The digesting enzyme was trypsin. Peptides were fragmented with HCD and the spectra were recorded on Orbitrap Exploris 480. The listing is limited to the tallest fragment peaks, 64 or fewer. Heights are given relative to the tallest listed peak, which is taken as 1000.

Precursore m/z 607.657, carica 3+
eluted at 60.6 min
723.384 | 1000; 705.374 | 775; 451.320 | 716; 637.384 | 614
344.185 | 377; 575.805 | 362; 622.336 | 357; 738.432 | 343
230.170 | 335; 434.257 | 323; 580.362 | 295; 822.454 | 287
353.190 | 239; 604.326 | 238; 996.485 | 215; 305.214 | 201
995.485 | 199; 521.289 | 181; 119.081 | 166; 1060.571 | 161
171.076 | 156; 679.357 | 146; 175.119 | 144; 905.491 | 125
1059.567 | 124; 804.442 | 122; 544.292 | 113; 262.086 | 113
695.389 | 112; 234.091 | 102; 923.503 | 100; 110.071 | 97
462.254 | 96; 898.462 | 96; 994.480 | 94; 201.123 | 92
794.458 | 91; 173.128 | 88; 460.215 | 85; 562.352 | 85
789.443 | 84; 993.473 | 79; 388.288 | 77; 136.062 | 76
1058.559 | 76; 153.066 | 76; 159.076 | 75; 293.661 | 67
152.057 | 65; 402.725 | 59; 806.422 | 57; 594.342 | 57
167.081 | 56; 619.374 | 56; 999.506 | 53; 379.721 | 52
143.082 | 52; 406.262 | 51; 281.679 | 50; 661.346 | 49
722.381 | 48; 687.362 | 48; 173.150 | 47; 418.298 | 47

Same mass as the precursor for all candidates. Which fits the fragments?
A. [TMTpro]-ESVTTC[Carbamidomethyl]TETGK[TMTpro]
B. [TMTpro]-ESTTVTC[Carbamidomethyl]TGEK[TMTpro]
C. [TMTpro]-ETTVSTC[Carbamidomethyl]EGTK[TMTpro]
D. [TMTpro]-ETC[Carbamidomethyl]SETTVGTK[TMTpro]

The answer is [TMTpro]-ESTTVTC[Carbamidomethyl]TGEK[TMTpro], option B. Matched fragment ions of the b and y series: 6 for A, 12 for B, 7 for C and 2 for D.

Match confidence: 0.99
Peak assignments: 451.320 -> y1 +K[TMTpro], 580.362 -> y2 +E, 637.384 -> y3 +G, 738.432 -> y4 +T, 898.462 -> y5 +C[Carbamidomethyl], 999.506 -> y6 +T, 434.257 -> b1 +[TMTpro]-E, 521.289 -> b2 +S, 622.336 -> b3 +T, 723.384 -> b4 +T, 822.454 -> b5 +V, 923.503 -> b6 +T, 562.352 -> y2-18, 281.679 -> y2-18^2, 619.374 -> y3-18, 604.326 -> b3-18, 705.374 -> b4-18, 804.442 -> b5-18, 905.491 -> b6-18, 406.262 -> a1, 594.342 -> a3, 695.389 -> a4, 794.458 -> a5, 159.076 -> internal-TG, 173.128 -> internal-TV-28, 201.123 -> internal-TV, 234.091 -> internal-TC[Carbamidomethyl]-28, 262.086 -> internal-TC[Carbamidomethyl], 305.214 -> whole tag